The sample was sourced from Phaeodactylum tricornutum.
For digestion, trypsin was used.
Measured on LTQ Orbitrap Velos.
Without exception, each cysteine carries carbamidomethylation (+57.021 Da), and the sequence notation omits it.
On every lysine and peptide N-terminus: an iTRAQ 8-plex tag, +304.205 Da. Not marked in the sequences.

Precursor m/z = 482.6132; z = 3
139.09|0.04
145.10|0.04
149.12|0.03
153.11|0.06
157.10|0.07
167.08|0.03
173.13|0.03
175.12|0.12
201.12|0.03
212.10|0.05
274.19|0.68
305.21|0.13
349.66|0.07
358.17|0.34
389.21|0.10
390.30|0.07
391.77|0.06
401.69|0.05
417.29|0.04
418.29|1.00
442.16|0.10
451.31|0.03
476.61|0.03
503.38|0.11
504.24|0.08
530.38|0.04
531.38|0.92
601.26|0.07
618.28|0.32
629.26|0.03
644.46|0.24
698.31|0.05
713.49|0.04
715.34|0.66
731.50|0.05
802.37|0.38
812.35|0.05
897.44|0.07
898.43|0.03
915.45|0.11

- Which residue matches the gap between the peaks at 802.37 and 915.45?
  gap=113.08; residue=leucine or isoleucine (L/I); residue mass=113.08

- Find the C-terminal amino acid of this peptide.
  R = arginine.

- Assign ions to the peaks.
  175.12 is y1, 274.19 is y2, 389.21 is y3, 504.24 is y4, 618.28 is y5, 715.34 is y6, 358.17 is y6(2+), 802.37 is y7, 401.69 is y7(2+), 915.45 is y8, 418.29 is b1, 531.38 is b2, 644.46 is b3, 731.50 is b4, 601.26 is y5-NH3, 698.31 is y6-NH3, 349.66 is y6-NH3(2+), 897.44 is y8-H2O, 898.43 is y8-NH3, 713.49 is b4-H2O, 390.30 is a1, 503.38 is a2, 476.61 is prec-H2O(3+), 173.13 is internal LS-CO, 201.12 is internal LS, 212.10 is internal PN, 442.16 is internal PNDD, 305.21 is whole tag

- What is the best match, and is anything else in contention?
  * LLLSPNDDVR (0.99)

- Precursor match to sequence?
  The mass error is -1.0 ppm, as the calculated m/z is 482.6137.

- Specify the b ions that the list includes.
  b1, b2, b3 and b4.

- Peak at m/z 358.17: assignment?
  The ion y6(2+) accounts for m/z 358.17: the last 6 residues (PNDDVR), charge 2+.